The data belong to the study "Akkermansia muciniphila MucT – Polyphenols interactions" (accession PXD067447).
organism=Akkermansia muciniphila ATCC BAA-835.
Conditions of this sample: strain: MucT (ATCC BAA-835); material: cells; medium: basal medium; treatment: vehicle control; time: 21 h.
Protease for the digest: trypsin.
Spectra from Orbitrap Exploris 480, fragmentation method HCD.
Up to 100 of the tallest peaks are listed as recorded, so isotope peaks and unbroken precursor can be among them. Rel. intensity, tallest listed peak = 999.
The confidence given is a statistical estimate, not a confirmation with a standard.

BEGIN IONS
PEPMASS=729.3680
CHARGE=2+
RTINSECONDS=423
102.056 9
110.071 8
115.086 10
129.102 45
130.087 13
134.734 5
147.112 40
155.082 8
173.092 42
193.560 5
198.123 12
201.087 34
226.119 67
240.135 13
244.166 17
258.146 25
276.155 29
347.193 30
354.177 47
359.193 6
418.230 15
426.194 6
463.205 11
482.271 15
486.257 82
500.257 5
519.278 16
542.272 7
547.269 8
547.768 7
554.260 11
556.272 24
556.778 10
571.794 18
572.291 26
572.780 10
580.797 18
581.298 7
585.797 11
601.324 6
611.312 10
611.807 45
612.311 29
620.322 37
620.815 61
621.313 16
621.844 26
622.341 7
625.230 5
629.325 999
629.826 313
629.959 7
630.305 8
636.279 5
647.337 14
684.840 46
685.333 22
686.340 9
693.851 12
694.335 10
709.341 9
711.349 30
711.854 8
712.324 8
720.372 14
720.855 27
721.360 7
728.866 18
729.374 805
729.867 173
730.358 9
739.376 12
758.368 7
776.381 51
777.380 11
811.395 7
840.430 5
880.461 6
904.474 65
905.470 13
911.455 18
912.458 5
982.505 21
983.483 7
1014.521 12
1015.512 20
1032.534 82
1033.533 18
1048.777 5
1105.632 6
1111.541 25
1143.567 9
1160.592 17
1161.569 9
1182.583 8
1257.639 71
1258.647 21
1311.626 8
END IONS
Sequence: AEPQQKEQTAAEK, probability 0.99
Modifications: none | Monoisotopic mass: 1456.7158 Da | Intensity explained: 63% | Cleavages seen: 12 of 12 | Order not shown by the fragments: none
What each peak is: 102.056 E immonium, 129.102 y1-H2O, 130.087 y1-NH3, 147.112 y1, 173.092 a2, 198.123 int(PQ-CO), 201.087 b2, 226.119 int(PQ), 258.146 y2-H2O, 276.155 y2, 347.193 y3, 354.177 int(PQQ), 418.230 y4, 426.194 b4, 482.271 int(PQQK), 519.278 y5, 547.269 b10-H2O²⁺, 547.768 b10-H2O²⁺ 13C, 554.260 b5, 556.272 b10²⁺, 556.778 b10²⁺ 13C, 571.794 y10-H2O²⁺, 572.291 y10-NH3²⁺, 580.797 y10²⁺, 581.298 y10²⁺ 13C, 611.312 int(PQQKE), 620.322 y11-H2O²⁺, 620.815 y11-NH3²⁺, 621.313 y11-NH3²⁺ 13C, 629.325 y11²⁺, 629.826 y11²⁺ 13C, 630.305 y6-NH3, 647.337 y6, 684.840 y12-H2O²⁺, 685.333 y12-NH3²⁺, 693.851 y12²⁺, 720.855 precursor-NH3²⁺, 721.360 precursor-NH3²⁺ 13C, 739.376 int(PQQKEQ), 758.368 y7-H2O, 776.381 y7, 777.380 y7 13C, 811.395 b7, 904.474 y8, 905.470 y8 13C, 1014.521 y9-H2O, 1015.512 y9-NH3, 1032.534 y9, 1033.533 y9 13C, 1111.541 b10, 1143.567 y10-NH3, 1160.592 y10, 1182.583 b11, 1257.639 y11, 1258.647 y11 13C, 1311.626 b12